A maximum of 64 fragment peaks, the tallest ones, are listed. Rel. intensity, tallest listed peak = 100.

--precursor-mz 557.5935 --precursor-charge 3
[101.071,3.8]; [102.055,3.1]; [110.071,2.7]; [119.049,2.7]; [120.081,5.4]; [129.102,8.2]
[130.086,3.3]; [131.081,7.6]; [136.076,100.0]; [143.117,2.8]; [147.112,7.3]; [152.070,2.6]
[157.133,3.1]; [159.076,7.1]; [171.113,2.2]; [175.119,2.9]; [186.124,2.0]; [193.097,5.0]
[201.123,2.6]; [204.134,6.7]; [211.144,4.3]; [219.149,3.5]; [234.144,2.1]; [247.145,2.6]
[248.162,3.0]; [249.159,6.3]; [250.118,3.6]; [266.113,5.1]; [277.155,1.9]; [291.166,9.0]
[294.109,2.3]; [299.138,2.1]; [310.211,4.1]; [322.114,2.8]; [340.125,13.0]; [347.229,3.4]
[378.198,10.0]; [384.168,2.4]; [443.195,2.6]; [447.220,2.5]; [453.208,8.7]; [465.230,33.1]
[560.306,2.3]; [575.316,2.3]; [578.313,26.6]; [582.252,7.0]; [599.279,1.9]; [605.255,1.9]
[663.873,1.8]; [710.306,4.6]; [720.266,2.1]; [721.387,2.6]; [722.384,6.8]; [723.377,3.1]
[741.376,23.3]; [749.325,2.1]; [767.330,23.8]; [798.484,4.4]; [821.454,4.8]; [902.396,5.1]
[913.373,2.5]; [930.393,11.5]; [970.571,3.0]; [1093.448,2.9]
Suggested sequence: DSHIEQGYYLSSSGK
ID confidence: 99%
Elemental formula: C72H107N19O27; Calculated mass: 1669.7584 Da; Share of listed intensity explained: 75%; Bond coverage: 12 of 14
Identified fragments:
136.076 Imm-Y
465.230 y5
578.313 y6
767.330 b7
741.376 y7
340.125 b3
930.393 b8
378.198 y4
291.166 y3
453.208 b4
129.102 y1-H2O
147.112 y1
582.252 b5
204.134 y2
249.159 internal-YL-CO
902.396 a8
710.306 b6
101.071 Imm-Q
130.086 y1-NH3
102.055 Imm-E
1093.448 b9
322.114 b3-H2O
110.071 Imm-H
201.123 internal-LS
447.220 y5-H2O
913.373 b8-NH3
384.168 b7 2+
560.306 y6-H2O
749.325 b7-H2O
186.124 y2-H2O
277.155 internal-YL

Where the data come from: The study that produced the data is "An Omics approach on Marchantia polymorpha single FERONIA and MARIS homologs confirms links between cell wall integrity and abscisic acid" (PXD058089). Species sampled: Marchantia polymorpha. Experimental condition: run type: fraction series; material: thallus with rhizoids; pooled conditions: Tak-1, Tak-2, Mpfer-1, Mpmri-1; extract: strong cation exchange fractionation; fraction: SCX fraction 6. Protein digestion was performed with trypsin. Data were collected with HCD fragmentation on Q Exactive Plus.